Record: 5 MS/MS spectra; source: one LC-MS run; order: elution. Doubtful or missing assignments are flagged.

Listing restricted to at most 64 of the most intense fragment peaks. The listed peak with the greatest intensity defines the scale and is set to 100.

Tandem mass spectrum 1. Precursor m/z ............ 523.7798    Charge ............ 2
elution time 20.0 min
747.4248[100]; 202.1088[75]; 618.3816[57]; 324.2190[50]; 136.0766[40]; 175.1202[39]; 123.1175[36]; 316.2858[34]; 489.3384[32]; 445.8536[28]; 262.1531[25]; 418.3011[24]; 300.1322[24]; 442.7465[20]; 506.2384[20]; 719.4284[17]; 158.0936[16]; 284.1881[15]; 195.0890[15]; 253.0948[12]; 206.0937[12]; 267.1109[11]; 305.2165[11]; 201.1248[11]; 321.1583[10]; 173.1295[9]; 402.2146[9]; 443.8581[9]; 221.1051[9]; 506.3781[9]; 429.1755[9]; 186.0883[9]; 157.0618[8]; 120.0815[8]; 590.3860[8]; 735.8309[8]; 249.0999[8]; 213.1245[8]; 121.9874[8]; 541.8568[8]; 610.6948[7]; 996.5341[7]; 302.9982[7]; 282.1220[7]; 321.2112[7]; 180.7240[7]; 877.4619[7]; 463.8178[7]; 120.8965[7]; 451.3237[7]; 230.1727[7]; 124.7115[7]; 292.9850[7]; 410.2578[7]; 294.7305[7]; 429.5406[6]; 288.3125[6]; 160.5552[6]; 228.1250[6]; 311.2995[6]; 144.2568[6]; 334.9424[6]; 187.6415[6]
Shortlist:
1. [TMTpro]-LAEEHGS: about even
Measured neutral mass: 1045.545 Da
Peak identities: y3-H2O+ 282.1220, y3+ 300.1322, cleaved tag 305.2165, b1+ 418.3011, y4+ 429.1755, b5++ 442.7465, b2+ 489.3384, a3+ 590.3860, b3+ 618.3816, a4+ 719.4284, b4+ 747.4248

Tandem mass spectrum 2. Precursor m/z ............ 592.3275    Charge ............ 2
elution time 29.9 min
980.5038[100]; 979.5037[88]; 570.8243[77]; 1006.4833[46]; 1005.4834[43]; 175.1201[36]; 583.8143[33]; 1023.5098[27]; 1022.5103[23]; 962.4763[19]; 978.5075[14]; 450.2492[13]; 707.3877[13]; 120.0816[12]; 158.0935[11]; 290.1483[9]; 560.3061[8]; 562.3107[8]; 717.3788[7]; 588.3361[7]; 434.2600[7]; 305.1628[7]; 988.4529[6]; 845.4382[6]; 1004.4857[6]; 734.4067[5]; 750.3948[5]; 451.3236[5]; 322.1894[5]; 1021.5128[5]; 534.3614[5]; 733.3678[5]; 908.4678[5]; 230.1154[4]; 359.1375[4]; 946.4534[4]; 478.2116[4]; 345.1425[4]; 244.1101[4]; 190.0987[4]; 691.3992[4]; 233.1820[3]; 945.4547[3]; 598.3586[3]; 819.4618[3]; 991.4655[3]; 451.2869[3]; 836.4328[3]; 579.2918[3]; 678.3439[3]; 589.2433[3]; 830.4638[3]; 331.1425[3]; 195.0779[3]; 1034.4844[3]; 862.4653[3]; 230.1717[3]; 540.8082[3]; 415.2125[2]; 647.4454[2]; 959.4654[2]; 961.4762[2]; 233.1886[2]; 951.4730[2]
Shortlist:
1. [TMTpro]-TSSPGGAFR: about even
Measured neutral mass: 1182.640 Da
Peak identities: immonium F 120.0816, y1-NH3+ 158.0935, y1+ 175.1201, y2-NH3+ 305.1628, y2+ 322.1894, y4+ 450.2492, parent-NH3++ 583.8143, b5+ 734.4067, b7+ 862.4653

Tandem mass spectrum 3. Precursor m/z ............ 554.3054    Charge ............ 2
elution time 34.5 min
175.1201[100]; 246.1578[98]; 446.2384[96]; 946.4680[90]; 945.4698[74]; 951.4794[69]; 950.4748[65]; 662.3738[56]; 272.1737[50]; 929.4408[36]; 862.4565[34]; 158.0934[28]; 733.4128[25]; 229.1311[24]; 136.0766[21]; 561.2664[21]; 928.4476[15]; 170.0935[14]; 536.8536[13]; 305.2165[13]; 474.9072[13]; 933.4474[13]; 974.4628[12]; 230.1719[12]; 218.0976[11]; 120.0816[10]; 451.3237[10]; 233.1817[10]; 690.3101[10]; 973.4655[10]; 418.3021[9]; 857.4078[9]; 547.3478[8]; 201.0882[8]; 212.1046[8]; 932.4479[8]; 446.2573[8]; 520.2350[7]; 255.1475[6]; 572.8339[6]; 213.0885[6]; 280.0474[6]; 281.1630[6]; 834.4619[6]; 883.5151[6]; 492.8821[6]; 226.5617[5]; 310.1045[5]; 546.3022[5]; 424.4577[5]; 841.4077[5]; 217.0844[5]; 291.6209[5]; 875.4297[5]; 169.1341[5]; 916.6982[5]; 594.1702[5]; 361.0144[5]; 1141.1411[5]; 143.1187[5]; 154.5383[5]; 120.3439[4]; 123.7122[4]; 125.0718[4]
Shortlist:
1. [TMTpro]-LEDAEAR: highly likely
Calculated mass: 1106.5892 Da
Measured neutral mass: 1106.596 Da
Residues the ladder does not order: none
Peak identities: y1-NH3+ 158.0934, y1+ 175.1201, int(AE) 201.0882, y2-NH3+ 229.1311, y2+ 246.1578, cleaved tag 305.2165, b1+ 418.3021, y4+ 446.2384, b2+ 547.3478, y5+ 561.2664, b3+ 662.3738, y6+ 690.3101, b4+ 733.4128, a5+ 834.4619, b5+ 862.4565

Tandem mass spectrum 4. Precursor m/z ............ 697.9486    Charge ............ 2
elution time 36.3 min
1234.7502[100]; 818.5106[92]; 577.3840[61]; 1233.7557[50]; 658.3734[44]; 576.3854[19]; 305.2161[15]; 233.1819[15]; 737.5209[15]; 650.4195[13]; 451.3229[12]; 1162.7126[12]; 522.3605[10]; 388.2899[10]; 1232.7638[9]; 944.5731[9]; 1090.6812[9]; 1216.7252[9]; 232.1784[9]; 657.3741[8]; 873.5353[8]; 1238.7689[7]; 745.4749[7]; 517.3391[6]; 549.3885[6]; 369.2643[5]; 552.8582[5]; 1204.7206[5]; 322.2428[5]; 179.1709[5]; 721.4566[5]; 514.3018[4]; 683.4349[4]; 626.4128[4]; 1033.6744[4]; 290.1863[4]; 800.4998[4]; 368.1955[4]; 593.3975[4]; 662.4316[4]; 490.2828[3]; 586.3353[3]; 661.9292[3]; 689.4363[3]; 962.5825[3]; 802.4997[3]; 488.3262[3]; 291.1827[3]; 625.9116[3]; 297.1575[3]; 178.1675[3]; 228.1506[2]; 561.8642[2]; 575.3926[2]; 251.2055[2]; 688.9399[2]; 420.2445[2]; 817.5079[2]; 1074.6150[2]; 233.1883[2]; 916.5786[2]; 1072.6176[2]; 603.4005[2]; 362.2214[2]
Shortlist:
1. [TMTpro]-DLLVGAAK[TMTpro]: less likely
Measured neutral mass: 1393.883 Da
Peak identities: cleaved tag 305.2161, b1+ 420.2445, y1+ 451.3229, y7++ 488.3262, y2+ 522.3605, y3+ 593.3975, y4+ 650.4195, parent-H2O++ 688.9399, parent-NH3++ 689.4363, b4+ 745.4749, b5+ 802.4997, b6+ 873.5353, a7+ 916.5786, b7+ 944.5731

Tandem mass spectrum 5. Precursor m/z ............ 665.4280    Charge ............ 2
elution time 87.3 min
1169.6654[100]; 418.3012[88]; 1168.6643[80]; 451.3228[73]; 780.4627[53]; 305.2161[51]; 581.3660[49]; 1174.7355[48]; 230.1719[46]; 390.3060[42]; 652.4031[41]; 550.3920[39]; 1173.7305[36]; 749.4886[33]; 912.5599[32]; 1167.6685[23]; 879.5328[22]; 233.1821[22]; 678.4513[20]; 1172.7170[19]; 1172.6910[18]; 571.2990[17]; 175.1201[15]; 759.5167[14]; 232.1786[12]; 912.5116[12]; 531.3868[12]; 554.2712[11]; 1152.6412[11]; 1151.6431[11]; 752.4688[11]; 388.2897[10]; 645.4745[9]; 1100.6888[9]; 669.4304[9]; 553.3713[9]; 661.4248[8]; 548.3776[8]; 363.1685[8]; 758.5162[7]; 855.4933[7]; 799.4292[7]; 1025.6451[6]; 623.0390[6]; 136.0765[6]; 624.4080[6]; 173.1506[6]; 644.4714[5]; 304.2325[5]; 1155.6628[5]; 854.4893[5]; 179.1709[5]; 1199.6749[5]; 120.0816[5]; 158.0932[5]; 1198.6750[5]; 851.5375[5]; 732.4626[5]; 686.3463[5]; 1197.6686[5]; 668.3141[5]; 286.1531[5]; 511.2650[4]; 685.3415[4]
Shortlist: unknown
Measured neutral mass: 1328.841 Da

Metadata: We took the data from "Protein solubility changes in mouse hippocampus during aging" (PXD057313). Source organism: Mus musculus. Sample details: run type: fraction series; material: hippocampus; fraction: 14. The protease used was trypsin. Run on Orbitrap Exploris 480, fragmented with HCD.